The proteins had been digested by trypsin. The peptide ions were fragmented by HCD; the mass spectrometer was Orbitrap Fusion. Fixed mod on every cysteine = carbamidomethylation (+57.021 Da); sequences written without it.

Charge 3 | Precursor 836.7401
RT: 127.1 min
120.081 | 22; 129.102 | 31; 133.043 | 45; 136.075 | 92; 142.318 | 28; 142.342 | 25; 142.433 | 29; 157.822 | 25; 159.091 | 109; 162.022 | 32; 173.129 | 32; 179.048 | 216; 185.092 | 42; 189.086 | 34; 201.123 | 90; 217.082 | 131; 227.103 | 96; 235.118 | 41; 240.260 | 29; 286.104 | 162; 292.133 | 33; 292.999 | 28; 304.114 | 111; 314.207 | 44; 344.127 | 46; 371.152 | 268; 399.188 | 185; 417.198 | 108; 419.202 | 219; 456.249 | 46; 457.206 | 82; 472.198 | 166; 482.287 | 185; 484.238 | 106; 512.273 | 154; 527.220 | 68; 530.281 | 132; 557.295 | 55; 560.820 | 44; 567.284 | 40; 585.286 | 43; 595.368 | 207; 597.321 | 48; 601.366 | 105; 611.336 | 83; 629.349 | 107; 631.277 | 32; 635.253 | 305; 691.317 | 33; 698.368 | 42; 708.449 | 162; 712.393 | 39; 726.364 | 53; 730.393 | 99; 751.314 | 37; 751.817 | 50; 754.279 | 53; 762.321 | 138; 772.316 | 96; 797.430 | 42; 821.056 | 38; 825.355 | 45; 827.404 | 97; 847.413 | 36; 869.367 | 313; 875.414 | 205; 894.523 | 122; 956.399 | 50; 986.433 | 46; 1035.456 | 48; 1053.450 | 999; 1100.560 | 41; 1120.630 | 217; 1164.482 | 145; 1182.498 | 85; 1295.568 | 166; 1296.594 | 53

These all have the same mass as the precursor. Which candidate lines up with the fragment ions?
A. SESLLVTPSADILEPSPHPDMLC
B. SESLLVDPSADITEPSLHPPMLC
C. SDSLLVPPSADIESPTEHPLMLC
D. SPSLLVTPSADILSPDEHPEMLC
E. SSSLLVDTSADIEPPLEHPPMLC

Choice A (SESLLVTPSADILEPSPHPDMLC). Matched b and y ions: 17 for A, 7 for B, 3 for C, 3 for D and 2 for E.

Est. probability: 99%
What each peak is:
1053.450: y9
869.367: y7
635.253: y5
419.202: int(PSPH)
179.048: y1
399.188: b4-H2O
1295.568: y11
286.104: b3-H2O
512.273: b5-H2O
1164.482: y10-H2O
530.281: b5
217.082: b2
304.114: b3
417.198: b4
629.349: b6
484.238: int(PSADI)
730.393: b7
772.316: y6
227.103: int(EP)
201.123: int(SL)
1182.498: y10
611.336: b6-H2O
527.220: y9^2
956.399: y8
597.321: int(PSADIL)
1035.456: y9-H2O
344.127: int(PDM)
133.043: imm. C(cam)
314.207: int(SLL)
185.092: int(PS)
235.118: int(PH)
1100.560: b11
712.393: b7-H2O
189.086: a2
292.133: y2
173.129: int(SL-CO)